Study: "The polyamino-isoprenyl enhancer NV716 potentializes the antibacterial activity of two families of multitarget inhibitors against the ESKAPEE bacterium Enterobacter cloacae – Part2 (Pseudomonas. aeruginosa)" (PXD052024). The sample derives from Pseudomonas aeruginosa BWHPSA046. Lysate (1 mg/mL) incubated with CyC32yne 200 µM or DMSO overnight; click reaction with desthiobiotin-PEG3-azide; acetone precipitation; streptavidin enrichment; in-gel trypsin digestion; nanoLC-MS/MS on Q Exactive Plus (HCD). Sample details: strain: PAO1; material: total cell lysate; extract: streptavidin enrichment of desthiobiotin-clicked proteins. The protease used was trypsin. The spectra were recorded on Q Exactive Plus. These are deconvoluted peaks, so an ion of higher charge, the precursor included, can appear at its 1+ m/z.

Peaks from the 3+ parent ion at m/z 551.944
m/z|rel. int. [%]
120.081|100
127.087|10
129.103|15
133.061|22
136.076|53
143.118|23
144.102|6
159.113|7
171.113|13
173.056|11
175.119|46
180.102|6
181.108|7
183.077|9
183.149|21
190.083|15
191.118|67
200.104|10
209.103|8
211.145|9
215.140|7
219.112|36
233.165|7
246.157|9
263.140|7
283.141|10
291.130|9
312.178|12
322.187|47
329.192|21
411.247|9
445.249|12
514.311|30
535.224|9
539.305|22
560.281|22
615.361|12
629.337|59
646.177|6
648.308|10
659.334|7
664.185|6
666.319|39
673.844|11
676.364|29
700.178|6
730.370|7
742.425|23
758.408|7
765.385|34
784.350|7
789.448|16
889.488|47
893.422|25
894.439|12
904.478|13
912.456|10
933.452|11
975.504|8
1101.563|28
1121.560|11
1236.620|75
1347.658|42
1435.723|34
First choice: AFAQGGFADLHQVHR [very high]
Calculated mass: 1652.8172 Da
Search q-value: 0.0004
Neutral mass: 1652.810 Da
Order taken from the database: A1-F2, A3-Q4, G5-F7
Peak annotations: 120.081 is imm F; 175.119 is y1; 191.118 is a2; 219.112 is b2; 312.178 is y2; 411.247 is y3; 539.305 is y4; 659.334 is y5-17; 673.844 is y12-18^2; 676.364 is y5; 789.448 is y6; 904.478 is y7; 975.504 is y8; 1236.620 is y11; 1347.658 is y12-17; 1435.723 is y13